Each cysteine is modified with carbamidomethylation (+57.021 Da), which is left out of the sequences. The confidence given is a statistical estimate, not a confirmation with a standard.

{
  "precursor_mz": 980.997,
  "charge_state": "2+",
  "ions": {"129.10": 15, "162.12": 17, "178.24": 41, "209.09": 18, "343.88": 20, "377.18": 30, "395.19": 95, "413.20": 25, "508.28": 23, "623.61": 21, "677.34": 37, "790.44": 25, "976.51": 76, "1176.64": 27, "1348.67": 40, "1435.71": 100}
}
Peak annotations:
y6	677.34
y7 +L	790.44
y8 +W	976.51
y10 +TV	1176.64
y12 +GD	1348.67
y13 +S	1435.71
b4	413.20
y1-18	129.10
b4-18	395.19
b5-18	508.28
First choice: (-17.03)-QVTTLSGDTVWLGTEDKK
Chance of being right: 90%
Mods: cyclisation to pyroglutamate on the N-terminus; Chemical formula: C86H137N21O31; Explained intensity: 76%; Backbone bonds with an ion: 7 of 17; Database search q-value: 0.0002; From protein: Rho guanine nucleotide exchange factor 10 (LOC113498649, A0A7E5W1P5)

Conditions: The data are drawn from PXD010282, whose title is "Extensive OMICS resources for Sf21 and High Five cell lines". Organisms in this study: Spodoptera frugiperda and Trichoplusia ni. The protease used was trypsin. Note that fragments of known charge are reported as if singly charged.